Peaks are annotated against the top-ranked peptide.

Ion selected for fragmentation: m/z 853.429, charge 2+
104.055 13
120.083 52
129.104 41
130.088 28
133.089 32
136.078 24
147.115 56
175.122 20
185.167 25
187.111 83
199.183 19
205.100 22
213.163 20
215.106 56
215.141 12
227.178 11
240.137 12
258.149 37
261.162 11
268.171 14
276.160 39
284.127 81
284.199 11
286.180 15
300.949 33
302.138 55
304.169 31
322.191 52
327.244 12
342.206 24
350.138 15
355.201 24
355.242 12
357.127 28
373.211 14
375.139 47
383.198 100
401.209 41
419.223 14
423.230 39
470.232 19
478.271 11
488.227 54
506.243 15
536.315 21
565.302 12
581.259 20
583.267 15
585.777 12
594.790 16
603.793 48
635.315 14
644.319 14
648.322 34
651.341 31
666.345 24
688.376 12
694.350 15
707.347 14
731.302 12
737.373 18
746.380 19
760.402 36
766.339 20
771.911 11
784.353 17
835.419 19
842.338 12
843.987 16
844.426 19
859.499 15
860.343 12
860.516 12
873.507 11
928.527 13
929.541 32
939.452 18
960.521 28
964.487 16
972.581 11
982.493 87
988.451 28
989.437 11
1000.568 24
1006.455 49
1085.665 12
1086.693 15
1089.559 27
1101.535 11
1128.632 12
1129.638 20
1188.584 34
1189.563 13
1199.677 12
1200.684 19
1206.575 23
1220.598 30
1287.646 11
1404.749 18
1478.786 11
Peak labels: 147.115 (y1 +K), 276.160 (y2 +E), 423.230 (y3 +F), 536.315 (y4 +L), 1006.455 (y8), 1206.575 (y10 +SL), 603.793 (y10^2+), 746.380 (y13^2+ +SVV), 215.106 (b2 +DV), 302.138 (b3 +S), 401.209 (b4 +V), 129.104 (y1-H2O), 130.088 (y1-NH3), 258.149 (y2-H2O), 988.451 (y8-H2O), 989.437 (y8-NH3), 1101.535 (y9-H2O), 1189.563 (y10-NH3), 594.790 (y10-H2O^2+), 1287.646 (y11-H2O), 644.319 (y11-H2O^2+), 694.350 (y12-NH3^2+), 737.373 (y13-H2O^2+), 284.127 (b3-H2O), 383.198 (b4-H2O), 187.111 (a2), 373.211 (a4), 844.426 (precursor-H2O^2+), 268.171 (VSV-H2O internal), 286.180 (VSV internal), 120.083 (immonium F)
Shortlist:
#1 DVSVVSLPSFDLFEK plus an aluminium ion in place of three protons (+23.958 Da), site not determined, 90%
Neutral mass: 1704.843 Da

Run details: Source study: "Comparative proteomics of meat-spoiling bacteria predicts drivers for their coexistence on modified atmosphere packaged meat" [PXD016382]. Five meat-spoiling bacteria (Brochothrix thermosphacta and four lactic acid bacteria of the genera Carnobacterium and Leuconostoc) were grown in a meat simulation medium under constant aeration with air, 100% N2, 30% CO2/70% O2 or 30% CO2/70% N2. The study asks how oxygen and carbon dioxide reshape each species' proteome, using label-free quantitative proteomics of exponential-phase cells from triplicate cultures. The peptides result from digestion with trypsin. The peptide ions were fragmented by HCD; the mass spectrometer was Q Exactive HF-X.